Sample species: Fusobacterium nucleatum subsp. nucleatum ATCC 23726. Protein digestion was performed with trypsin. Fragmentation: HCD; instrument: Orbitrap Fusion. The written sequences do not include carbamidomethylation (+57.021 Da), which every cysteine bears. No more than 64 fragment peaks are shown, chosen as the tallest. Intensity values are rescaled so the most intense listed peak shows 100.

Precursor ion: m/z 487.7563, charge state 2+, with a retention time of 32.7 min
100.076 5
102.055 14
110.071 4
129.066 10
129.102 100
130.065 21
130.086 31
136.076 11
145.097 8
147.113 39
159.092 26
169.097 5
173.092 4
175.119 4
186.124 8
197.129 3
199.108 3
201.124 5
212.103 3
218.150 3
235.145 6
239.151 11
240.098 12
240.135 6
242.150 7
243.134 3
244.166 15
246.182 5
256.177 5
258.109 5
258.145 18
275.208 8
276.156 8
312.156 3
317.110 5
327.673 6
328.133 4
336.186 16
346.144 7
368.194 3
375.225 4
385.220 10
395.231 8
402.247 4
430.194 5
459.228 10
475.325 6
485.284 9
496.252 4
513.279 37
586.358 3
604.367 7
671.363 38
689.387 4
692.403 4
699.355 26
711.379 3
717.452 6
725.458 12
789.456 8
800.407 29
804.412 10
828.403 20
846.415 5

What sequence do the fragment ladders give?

Neutral precursor mass: 973.498 Da, from m/z 487.7563 at charge 2+.

With a proton (1.007) as the starting point, the b ladder from the N-terminus reads:
b2 256.177: +255.170 = a gap, perhaps R + V
b3 385.220: +129.043 = E
b4 513.279: +128.059 = Q
b5 699.355: +186.076 = W
b6 828.403: +129.048 = E
The last b ion falls 128.09 short of MH+ minus water, which corresponds to K

That gives [gap 255.170]EQWEK; these steps do not settle the rest.

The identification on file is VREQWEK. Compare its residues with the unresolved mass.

The gap of 255.170 is VR, calculated 255.170.
The peptide's calculated mass is 973.498 Da.

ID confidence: 99%
Interpreted peaks: imm E at 102.055; y1-H2O at 129.102; y1-NH3 at 130.086; y1 at 147.113; imm W at 159.092; b2-NH3 at 239.151; b2 at 256.177; y2-H2O at 258.145; y2 at 276.156; b3-NH3 at 368.194; b3 at 385.220; a4 at 485.284; b4-NH3 at 496.252; b4 at 513.279; a5 at 671.363; b5 at 699.355; a6 at 800.407; b6 at 828.403